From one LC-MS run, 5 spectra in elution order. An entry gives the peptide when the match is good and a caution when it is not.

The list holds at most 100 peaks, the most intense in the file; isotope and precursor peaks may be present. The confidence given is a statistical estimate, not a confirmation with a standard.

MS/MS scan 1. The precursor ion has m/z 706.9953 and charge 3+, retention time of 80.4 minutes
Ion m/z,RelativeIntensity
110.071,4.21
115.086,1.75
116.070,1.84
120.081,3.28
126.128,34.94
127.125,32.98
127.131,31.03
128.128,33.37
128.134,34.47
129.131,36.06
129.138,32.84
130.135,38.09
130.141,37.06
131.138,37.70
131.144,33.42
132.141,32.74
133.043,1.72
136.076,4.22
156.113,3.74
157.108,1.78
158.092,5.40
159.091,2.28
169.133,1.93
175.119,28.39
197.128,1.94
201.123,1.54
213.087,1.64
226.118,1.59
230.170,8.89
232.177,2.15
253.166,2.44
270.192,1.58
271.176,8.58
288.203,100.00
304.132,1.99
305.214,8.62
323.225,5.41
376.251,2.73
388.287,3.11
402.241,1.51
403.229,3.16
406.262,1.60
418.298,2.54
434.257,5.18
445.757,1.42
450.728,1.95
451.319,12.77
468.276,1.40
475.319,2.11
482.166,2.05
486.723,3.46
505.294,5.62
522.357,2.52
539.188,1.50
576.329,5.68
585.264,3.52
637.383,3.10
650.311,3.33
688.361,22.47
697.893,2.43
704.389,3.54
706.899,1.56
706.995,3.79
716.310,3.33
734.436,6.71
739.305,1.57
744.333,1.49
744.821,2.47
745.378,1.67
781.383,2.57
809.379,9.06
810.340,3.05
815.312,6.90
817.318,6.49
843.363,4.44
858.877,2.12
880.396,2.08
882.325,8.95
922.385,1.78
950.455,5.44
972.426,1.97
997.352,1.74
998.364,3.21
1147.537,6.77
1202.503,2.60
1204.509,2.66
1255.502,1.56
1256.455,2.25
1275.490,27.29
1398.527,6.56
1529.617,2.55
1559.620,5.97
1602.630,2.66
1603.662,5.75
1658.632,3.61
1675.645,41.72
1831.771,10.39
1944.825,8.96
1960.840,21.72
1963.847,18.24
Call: [TMTpro]-EAAQMDMVNDGVEDLR with a sodium ion in place of a proton (+21.982 Da) (unlocalised) - strong, 90%
Observed mass: 2117.964 Da
Peak labels: 288.203 = y2, 130.135 = reporter, 131.138 = reporter, 130.141 = reporter, 129.131 = reporter, 126.128 = reporter, 128.134 = reporter, 131.144 = reporter, 128.128 = reporter, 127.125 = reporter, 129.138 = reporter, 132.141 = reporter, 127.131 = reporter, 175.119 = y1, 688.361 = y6, 1831.771 = b14, 305.214 = tag ion, 271.176 = y2-NH3, 1147.537 = y10, 576.329 = b3, 505.294 = b2, 158.092 = y1-NH3, 434.257 = b1, 843.363 = y15++, 706.995 = parent+++, 704.389 = b4, 403.229 = y3, 482.166 = int(D[Cation:Na]MVN), 157.108 = y1-H2O, 406.262 = a1, 270.192 = y2-H2O

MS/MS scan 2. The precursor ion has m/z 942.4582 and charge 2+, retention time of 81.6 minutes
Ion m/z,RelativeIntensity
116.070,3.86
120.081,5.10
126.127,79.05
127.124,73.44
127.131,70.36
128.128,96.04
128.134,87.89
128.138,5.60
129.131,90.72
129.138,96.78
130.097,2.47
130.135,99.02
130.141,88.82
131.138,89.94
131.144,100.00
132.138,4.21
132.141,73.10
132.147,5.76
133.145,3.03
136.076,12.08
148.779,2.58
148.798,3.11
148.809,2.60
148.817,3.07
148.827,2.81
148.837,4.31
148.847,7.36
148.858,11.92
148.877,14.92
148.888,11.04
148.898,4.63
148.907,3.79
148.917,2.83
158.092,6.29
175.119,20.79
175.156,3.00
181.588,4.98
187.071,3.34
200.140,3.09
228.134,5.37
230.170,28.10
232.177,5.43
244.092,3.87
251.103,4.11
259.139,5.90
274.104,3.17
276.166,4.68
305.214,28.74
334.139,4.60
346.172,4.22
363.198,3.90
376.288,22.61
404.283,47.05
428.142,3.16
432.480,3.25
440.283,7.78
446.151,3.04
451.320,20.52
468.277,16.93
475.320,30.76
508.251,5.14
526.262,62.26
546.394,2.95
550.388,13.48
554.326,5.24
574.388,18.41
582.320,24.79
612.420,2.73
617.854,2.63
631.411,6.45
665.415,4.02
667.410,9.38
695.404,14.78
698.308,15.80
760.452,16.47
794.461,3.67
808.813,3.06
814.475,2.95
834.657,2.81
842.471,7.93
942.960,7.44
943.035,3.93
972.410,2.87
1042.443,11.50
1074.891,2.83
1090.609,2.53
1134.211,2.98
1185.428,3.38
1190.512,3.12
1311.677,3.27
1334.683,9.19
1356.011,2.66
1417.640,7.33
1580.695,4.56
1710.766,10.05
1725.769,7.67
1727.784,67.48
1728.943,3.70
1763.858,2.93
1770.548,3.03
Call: [TMTpro]-YNLFASGEGDYSTR - very strong, 99%
Molecular formula: C77[13C]7H123N19[15N]2O28; Matched intensity: 73%; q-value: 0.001; Observed mass: 1882.902 Da
Peak labels: 131.144 = reporter, 130.135 = reporter, 129.138 = reporter, 128.128 = reporter, 129.131 = reporter, 131.138 = reporter, 130.141 = reporter, 128.134 = reporter, 126.127 = reporter, 127.124 = reporter, 132.141 = reporter, 127.131 = reporter, 526.262 = y4, 305.214 = tag ion, 582.320 = b2, 175.119 = y1, 468.277 = b1, 698.308 = y6, 695.404 = b3, 136.076 = immonium Y, 1042.443 = y10, 667.410 = a3, 842.471 = b4, 440.283 = a1, 158.092 = y1-NH3, 259.139 = y2-NH3, 132.147 = reporter, 128.138 = reporter, 554.326 = a2, 508.251 = y4-H2O, 120.081 = immonium F, 276.166 = y2, 346.172 = y3-NH3, 132.138 = reporter, 363.198 = y3, 244.092 = int(GEG), 274.104 = int(SGE), 133.145 = reporter, 814.475 = a4

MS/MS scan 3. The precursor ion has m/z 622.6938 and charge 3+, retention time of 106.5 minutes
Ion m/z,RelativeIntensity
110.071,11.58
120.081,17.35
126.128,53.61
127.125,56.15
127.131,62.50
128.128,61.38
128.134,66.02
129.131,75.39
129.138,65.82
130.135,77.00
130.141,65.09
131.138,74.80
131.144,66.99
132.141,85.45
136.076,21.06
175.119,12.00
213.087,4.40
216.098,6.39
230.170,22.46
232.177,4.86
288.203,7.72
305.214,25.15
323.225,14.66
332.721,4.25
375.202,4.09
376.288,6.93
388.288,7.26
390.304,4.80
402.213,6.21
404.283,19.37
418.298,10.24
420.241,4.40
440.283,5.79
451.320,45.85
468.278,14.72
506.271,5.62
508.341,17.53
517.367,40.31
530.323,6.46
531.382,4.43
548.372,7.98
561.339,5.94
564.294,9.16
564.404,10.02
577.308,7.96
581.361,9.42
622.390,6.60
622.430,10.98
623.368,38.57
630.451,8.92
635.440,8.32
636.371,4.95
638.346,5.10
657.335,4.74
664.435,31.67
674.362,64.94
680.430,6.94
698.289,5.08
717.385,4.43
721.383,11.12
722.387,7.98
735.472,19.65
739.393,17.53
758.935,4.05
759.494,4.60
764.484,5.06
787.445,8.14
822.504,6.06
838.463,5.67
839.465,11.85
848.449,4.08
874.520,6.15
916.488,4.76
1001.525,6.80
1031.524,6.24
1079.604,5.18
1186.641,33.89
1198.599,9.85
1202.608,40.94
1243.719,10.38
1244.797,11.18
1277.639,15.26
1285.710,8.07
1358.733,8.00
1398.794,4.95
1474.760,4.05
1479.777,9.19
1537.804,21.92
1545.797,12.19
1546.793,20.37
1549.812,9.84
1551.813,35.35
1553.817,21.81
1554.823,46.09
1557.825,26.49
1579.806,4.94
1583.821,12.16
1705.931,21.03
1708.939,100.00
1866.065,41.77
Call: not identified
Observed mass: 1865.060 Da

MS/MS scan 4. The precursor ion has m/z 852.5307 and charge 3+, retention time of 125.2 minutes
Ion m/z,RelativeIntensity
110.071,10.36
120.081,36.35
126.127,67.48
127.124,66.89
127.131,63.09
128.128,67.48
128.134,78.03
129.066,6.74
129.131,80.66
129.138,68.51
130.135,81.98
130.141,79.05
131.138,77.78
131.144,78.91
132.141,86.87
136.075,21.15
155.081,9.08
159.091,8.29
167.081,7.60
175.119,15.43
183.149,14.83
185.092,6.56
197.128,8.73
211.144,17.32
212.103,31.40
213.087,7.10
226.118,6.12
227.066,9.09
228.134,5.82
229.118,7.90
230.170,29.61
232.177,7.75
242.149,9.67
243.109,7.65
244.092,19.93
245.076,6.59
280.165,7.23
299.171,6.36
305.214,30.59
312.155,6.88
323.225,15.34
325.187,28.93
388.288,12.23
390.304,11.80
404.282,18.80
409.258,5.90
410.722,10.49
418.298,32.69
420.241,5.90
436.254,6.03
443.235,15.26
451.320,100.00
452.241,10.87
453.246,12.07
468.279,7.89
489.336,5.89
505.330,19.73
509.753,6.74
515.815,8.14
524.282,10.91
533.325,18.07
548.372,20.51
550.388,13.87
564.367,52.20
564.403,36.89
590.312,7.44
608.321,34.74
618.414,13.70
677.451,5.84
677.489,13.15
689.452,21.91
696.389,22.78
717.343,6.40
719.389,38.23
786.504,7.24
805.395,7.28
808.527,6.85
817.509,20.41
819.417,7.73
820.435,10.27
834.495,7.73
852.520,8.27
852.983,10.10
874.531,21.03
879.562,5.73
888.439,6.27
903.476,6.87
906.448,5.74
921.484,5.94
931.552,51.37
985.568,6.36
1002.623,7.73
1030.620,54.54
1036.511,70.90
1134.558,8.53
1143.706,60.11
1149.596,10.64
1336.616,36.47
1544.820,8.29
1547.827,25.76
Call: [TMTpro]-VTIAQGGVLPNIQAVLLP[Oxidation]K[TMTpro] - moderate, 75% / something else - very weak, 25%
Observed mass: 2554.570 Da
Peak labels: 451.320 = y1, 132.141 = reporter, 130.135 = reporter, 129.131 = reporter, 130.141 = reporter, 131.144 = reporter, 128.134 = reporter, 131.138 = reporter, 129.138 = reporter, 126.127 = reporter, 128.128 = reporter, 127.124 = reporter, 127.131 = reporter, 1143.706 = b9, 1030.620 = b8, 564.367 = y2, 931.552 = b7, 305.214 = tag ion, 325.187 = int(LPN), 689.452 = b4, 874.531 = b6, 817.509 = b5, 505.330 = b2, 404.282 = b1, 618.414 = b3, 453.246 = int(PNIQ), 524.282 = int(PNIQA), 1002.623 = a8, 243.109 = int(QGG), 299.171 = int(QAV), 677.451 = y3

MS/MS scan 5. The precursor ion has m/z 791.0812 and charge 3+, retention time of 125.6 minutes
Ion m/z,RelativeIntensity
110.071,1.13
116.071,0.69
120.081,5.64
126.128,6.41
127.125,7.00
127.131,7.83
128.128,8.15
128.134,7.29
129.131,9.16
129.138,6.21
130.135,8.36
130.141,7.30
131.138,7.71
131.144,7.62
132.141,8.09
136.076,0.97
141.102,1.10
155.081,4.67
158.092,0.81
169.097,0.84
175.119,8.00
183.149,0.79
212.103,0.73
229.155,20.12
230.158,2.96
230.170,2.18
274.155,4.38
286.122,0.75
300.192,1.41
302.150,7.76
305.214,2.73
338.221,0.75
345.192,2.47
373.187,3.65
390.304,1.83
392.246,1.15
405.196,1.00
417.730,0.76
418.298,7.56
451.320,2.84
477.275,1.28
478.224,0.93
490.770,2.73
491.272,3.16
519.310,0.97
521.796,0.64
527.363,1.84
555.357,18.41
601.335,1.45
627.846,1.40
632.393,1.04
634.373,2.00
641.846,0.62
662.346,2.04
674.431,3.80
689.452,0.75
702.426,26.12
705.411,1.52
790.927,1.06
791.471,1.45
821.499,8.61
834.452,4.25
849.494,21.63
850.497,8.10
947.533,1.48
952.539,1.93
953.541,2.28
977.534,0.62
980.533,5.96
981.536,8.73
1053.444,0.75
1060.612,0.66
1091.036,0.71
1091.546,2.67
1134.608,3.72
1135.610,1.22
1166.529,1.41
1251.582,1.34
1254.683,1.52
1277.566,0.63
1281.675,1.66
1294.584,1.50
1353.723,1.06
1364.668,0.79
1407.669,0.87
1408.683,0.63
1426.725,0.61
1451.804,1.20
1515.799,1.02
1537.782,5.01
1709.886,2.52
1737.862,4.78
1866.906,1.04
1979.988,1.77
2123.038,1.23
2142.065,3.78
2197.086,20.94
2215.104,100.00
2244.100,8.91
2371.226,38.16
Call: [TMTpro]-SLEAEILQLQEELASSER with a sodium ion in place of a proton (+21.982 Da) (unlocalised) - weak, 40% / something else - weak, 60%
Observed mass: 2370.222 Da
Peak labels: 2371.226 = parent, 129.131 = reporter, 130.135 = reporter, 128.128 = reporter, 132.141 = reporter, 175.119 = y1, 127.131 = reporter, 131.138 = reporter, 131.144 = reporter, 130.141 = reporter, 128.134 = reporter, 127.125 = reporter, 126.128 = reporter, 129.138 = reporter, 1537.782 = y13, 1737.862 = y15, 834.452 = b5, 373.187 = y3-H2O, 305.214 = tag ion, 1709.886 = b12, 662.346 = y6, 634.373 = b3, 1979.988 = y17, 705.411 = b4, 1294.584 = y11-NH3, 947.533 = b6, 1166.529 = y10-NH3, 392.246 = b1, 1866.906 = y16, 478.224 = y4, 1407.669 = y12-NH3, 158.092 = y1-NH3, 1053.444 = y9-NH3, 1060.612 = b7, 1408.683 = y12-NH3 iso1

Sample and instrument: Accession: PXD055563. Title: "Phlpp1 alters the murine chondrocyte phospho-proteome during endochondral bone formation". Derived from Mus musculus. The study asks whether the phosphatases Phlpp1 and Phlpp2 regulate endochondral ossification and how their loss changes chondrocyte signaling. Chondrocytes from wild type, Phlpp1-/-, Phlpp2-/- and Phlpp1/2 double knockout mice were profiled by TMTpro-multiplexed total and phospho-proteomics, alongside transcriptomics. Experimental condition: material: chondrocytes; extract: total protein (unenriched); fraction: 07. The peptides come from proteins digested with trypsin. Instrument for these spectra: Orbitrap Fusion Lumos.